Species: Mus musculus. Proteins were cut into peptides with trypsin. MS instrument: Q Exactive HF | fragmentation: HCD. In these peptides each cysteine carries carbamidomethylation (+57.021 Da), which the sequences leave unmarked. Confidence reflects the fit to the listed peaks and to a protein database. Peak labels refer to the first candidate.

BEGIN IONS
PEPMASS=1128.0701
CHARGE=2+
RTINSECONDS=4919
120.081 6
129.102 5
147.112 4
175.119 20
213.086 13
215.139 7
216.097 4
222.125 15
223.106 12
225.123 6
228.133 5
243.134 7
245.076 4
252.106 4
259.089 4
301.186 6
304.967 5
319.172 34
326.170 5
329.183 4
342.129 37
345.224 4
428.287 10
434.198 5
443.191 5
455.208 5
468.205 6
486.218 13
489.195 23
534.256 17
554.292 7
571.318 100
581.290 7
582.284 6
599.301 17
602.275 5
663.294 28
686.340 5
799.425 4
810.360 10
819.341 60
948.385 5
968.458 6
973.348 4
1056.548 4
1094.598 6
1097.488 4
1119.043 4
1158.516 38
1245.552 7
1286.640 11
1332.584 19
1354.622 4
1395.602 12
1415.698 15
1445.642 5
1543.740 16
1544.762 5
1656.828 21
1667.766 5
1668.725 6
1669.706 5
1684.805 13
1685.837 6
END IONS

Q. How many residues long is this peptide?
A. A total of 19 residues.

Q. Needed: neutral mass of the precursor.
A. By the relation M = (m/z − 1.00728) × 2, M is 2254.126 Da.

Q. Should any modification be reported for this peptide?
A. No, none.

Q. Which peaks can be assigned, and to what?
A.
175.119,y1
345.224,y3
571.318,y5
686.340,y6
799.425,y7
1056.548,y9
1286.640,y11
1415.698,y12
1543.740,y13
1656.828,y14
243.134,b2
486.218,b4
599.301,b5
1684.805,b14
554.292,y5-NH3
225.123,b2-H2O
468.205,b4-H2O
581.290,b5-H2O
582.284,b5-NH3
1667.766,b14-NH3
215.139,a2
1119.043,precursor-H2O++
326.170,internal-LDP
342.129,internal-DPE
455.208,internal-ELDP

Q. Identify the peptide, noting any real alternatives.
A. ELENIIQETEKELDPEGLR [99%]

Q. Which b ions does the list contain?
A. b2, b4, b5 and b14.

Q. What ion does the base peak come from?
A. m/z 571.318 is assigned as y5, that is, the last 5 residues (PEGLR), charge 1+.